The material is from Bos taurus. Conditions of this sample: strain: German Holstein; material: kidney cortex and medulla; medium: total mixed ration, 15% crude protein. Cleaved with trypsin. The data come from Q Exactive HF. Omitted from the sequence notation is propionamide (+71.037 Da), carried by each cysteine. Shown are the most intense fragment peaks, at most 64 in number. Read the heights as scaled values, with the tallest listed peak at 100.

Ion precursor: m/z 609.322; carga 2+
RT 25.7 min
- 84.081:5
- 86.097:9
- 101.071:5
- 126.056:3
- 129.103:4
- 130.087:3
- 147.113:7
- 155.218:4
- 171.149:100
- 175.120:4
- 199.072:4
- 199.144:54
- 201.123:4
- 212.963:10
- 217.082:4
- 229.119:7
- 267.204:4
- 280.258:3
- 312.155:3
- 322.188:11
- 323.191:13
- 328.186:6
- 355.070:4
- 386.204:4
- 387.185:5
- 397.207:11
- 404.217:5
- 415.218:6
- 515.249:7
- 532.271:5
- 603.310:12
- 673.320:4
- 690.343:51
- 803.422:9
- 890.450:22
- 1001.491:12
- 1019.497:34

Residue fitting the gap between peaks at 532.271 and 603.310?
A gap of 71.039 fits alanine (A), residue mass 71.037.

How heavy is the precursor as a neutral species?
Mass (neutral) 1216.629 Da, computed as (m/z − 1.00728) × 2.

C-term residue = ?
K, that is, lysine.

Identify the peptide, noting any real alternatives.
VVQ[Deamidated]SISAQQEK
Confidence: near certain, 99%

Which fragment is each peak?
84.081 (immonium K-NH3) | 86.097 (immonium L/I) | 101.071 (immonium Q) | 129.103 (y1-H2O) | 130.087 (y1-NH3) | 147.113 (y1) | 171.149 (a2) | 199.072 (internal-Q[Deamidated]S-H2O) | 199.144 (b2) | 201.123 (internal-SI) | 217.082 (internal-Q[Deamidated]S) | 229.119 (internal-VQ[Deamidated]) | 328.186 (b3) | 386.204 (y3-H2O) | 387.185 (y3-NH3) | 397.207 (b4-H2O) | 404.217 (y3) | 415.218 (b4) | 515.249 (y4-NH3) | 532.271 (y4) | 603.310 (y5) | 673.320 (y6-NH3) | 690.343 (y6) | 803.422 (y7) | 890.450 (y8) | 1001.491 (y9-H2O) | 1019.497 (y9)

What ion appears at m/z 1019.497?
m/z: 1019.497 | Ion: y9 | Description: the last 9 residues (QSISAQQEK), charge 1+

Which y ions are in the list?
y1, y3, y4, y5, y6, y7, y8 and y9.

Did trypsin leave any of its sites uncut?
Zero missed sites.

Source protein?
ATP synthase peripheral stalk subunit b, mitochondrial (ATP5PB, P13619), residues 223 to 233.